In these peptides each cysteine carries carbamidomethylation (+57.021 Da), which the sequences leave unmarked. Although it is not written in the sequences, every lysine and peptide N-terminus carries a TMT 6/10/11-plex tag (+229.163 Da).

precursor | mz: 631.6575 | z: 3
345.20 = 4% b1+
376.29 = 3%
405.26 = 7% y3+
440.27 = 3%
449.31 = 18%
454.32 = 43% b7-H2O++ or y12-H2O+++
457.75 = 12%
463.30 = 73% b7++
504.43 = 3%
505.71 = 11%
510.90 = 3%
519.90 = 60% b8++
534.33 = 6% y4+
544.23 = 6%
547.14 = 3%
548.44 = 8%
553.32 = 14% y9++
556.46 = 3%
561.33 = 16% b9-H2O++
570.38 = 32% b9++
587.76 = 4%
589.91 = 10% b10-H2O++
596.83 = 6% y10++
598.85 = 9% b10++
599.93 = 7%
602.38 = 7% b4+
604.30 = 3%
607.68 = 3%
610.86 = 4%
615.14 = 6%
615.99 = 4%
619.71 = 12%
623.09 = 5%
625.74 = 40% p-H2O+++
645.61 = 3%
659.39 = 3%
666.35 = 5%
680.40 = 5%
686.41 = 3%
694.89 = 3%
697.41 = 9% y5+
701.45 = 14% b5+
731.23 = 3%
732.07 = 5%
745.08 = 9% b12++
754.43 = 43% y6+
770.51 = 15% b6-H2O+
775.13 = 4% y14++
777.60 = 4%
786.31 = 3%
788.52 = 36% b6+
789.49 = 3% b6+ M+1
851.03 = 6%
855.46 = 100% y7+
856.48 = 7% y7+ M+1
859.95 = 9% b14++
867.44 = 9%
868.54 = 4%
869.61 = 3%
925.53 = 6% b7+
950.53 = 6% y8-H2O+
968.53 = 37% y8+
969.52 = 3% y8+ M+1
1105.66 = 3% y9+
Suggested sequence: DLGSVSHLTGYETER, probability 99%
Formula: C78[13C]4H130N21[15N]O29; Theoretical neutral mass: 1891.9479 Da; Error: +1.5 ppm; Share of listed intensity explained: 78%; Cleavages seen: 11 of 14; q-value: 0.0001

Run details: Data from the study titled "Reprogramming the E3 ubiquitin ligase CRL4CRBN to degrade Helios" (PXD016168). The sample was taken from Homo sapiens. Experimental condition: run type: fraction series; strain: Jurkat; material: cells; health: T-cell acute lymphoblastic leukemia cell line; time: 4 hours; tmt channels: vehicle (DMSO) x3, ALV1 1 µM, ALV2 1 µM; fraction: 11. Cleaved with trypsin. Run on Orbitrap Fusion Lumos, fragmented with CID. MS2 resolution: low (0.5 m/z tolerance).